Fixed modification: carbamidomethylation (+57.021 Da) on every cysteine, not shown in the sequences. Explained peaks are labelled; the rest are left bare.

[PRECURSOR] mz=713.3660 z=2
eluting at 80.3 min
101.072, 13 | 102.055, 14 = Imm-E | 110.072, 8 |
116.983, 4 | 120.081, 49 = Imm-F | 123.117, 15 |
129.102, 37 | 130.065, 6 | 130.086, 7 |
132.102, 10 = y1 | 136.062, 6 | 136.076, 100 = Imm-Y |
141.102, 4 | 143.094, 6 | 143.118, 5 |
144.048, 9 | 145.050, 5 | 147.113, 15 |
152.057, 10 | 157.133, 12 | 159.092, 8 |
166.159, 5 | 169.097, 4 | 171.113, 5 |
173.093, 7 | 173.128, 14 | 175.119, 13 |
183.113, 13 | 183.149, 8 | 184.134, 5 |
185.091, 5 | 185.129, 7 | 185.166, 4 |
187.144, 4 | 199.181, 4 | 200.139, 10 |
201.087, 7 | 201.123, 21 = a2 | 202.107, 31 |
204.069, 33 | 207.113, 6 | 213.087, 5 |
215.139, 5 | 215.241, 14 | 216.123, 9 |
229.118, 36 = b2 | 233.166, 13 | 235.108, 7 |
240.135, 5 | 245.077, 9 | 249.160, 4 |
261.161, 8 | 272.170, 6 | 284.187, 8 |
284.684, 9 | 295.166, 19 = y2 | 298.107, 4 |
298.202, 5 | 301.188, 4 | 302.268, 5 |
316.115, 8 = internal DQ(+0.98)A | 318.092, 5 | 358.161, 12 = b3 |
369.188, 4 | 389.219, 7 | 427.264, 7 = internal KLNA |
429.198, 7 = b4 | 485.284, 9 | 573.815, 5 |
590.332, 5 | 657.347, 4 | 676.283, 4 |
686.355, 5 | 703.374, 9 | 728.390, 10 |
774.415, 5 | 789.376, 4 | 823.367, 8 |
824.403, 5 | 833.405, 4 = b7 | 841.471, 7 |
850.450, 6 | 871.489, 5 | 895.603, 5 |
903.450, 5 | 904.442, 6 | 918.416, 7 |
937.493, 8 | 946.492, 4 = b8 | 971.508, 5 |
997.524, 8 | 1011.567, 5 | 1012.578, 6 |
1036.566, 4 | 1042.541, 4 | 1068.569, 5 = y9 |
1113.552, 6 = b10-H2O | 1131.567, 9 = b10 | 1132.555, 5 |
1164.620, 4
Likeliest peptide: LDQ(+0.98)AFEKLNAYL
Chance of being right: 85%
Formula: C66H100N14O21 | Calculated monoisotopic mass: 1424.7187 Da | Precursor error: -0.9 ppm | Cleavages seen: 7 of 11 | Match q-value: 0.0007 | Precursor neutral mass: 1424.717 Da | Stretches of unproven order: L1-D2, F5-K7, N9-A10

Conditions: Species: Ectocarpus siliculosus. Conditions of this sample: strain: Ec32; material: histones from isolated nuclei; extract: acid-extracted histones, SDS-PAGE gel band, protease digest. The digestion used trypsin. The peptide ions were fragmented by HCD; the mass spectrometer was Q Exactive HF-X.